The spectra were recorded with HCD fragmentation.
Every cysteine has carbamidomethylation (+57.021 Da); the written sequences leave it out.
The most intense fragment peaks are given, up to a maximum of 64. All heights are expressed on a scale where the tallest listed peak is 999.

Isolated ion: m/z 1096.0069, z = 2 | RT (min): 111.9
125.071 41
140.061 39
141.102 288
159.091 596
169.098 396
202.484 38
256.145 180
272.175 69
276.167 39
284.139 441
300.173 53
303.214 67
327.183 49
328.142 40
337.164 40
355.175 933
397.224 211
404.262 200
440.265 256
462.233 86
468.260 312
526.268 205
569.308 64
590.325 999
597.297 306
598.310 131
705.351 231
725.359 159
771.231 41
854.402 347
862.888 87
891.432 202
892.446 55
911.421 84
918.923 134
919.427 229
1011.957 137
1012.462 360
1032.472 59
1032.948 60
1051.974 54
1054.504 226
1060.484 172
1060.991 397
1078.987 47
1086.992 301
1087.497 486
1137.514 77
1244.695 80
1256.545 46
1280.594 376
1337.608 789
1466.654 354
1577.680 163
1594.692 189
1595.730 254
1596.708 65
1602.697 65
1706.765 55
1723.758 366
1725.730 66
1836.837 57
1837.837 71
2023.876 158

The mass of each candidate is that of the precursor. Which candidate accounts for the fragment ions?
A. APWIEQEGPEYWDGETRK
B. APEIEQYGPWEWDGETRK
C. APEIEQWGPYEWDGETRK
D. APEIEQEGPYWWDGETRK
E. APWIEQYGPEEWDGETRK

A, peptide APWIEQEGPEYWDGETRK. A count of matched b and y ions gives 23 for A, 8 for B, 12 for C, 10 for D and 17 for E.

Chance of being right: 99%
Assigned peaks: y5 at 590.33, b3 at 355.18, y11 at 1337.61, immonium W at 159.09, precursor-NH3^2 at 1087.50, int(PW) at 284.14, y17^2+i at 1060.99, b2 at 169.10, y10 at 1280.59, y14 at 1723.76, y12 at 1466.65, b7 at 854.40, b4 at 468.26, b5 at 597.30, precursor-H2O^2 at 1086.99, a2 at 141.10, a4 at 440.27, y6 at 705.35, y15^2+i at 919.43, y8 at 1054.50, int(PWI) at 397.22, int(PWIE) at 526.27, y7 at 891.43, y3 at 404.26, y13 at 1594.69, int(PW-CO) at 256.15, y17^2 at 1060.48, y13-NH3 at 1577.68, b6 at 725.36, y16^2 at 1011.96, y15^2 at 918.92, b8 at 911.42, b10 at 1137.51, y15+i at 1837.84, int(WI-CO) at 272.18, y2 at 303.21, a5 at 569.31, y15 at 1836.84, y17-NH3^2 at 1051.97, int(WI) at 300.17, a3 at 327.18, b3-H2O at 337.16